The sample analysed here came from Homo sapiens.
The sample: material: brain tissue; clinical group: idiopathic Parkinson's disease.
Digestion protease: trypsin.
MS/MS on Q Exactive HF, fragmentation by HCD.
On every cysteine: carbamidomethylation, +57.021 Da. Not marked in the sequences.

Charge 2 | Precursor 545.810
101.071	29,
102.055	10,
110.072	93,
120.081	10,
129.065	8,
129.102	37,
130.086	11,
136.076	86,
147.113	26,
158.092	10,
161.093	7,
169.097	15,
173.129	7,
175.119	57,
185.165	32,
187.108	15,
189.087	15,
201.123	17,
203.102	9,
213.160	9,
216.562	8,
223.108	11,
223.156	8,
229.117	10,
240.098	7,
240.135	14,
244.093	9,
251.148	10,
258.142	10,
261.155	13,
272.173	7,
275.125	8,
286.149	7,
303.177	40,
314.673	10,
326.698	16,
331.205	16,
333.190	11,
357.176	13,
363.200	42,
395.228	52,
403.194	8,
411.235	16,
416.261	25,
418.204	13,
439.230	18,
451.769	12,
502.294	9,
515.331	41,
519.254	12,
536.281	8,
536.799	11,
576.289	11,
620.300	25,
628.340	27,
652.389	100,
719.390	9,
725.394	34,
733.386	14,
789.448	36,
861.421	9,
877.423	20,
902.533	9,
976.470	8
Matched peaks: 175.12 y1, 303.18 y2, 652.39 y5, 326.70 y5++, 789.45 y6, 395.23 y6++, 902.53 y7, 451.77 y7++, 189.09 b2, 439.23 b4, 158.09 y1-NH3, 286.15 y2-NH3, 161.09 a2, 411.24 a4, 536.80 prec-H2O++, 101.07 Q immonium, 110.07 H immonium
Peptide call: TSLHIVHQR (75%)